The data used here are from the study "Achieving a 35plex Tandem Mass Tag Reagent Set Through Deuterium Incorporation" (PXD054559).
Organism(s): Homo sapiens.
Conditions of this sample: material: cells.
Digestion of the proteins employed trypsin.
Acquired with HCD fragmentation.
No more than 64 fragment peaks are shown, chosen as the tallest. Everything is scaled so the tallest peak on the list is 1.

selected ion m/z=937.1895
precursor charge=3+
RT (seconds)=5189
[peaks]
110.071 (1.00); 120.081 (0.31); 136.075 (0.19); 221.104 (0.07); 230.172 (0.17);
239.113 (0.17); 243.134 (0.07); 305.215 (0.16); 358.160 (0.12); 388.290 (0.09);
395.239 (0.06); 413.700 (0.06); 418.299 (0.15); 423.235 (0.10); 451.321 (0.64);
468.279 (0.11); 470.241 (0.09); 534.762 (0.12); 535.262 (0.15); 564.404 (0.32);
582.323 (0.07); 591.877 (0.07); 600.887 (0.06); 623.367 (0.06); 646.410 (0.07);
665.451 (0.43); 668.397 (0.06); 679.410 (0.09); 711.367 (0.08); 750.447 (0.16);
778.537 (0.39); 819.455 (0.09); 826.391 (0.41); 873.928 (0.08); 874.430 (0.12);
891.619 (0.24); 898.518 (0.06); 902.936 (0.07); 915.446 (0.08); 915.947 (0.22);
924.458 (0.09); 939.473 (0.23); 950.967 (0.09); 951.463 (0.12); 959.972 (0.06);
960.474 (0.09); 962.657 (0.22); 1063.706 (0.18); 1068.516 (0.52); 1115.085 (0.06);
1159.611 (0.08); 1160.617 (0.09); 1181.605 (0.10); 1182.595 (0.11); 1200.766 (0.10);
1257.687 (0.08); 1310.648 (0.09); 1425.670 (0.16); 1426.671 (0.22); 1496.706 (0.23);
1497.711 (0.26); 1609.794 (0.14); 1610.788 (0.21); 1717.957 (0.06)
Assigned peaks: 110.071 is imm(H), 451.321 is y1, 1068.516 is b6, 665.451 is y3, 826.391 is b4, 778.537 is y4, 564.404 is y2, 1497.711 is b10 13C, 891.619 is y5, 1496.706 is b10, 939.473 is b5, 915.947 is b13-NH3++, 962.657 is y6, 1426.671 is b9 13C, 1610.788 is b11 13C, 136.075 is imm(Y), 1063.706 is y7, 239.113 is int HT, 305.215 is intact tag, 1425.670 is b9, 1609.794 is b11, 358.160 is int EDL, 951.463 is b14-NH3++, 874.430 is b12++ 13C, 468.279 is b1, 423.235 is int AIHT, 1181.605 is b7, 1200.766 is y8, 950.967 is b14-H2O++, 960.474 is b14++ 13C, 1310.648 is b8, 924.458 is b13++, 915.446 is b13-H2O++, 873.928 is b12++, 711.367 is b3, 243.134 is int LE, 591.877 is y8-H2O++, 221.104 is int HT-H2O, 582.323 is b2, 600.887 is y8++, 959.972 is b14++
Best match: (+304.21)-YNEDLELEDAIHTAILTLK(+304.21)
Probability correct: 99%
Theoretical neutral mass: 2808.5406 Da; Matched intensity: 78%; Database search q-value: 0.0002; Precursor neutral mass: 2808.547 Da; Order taken from the database: none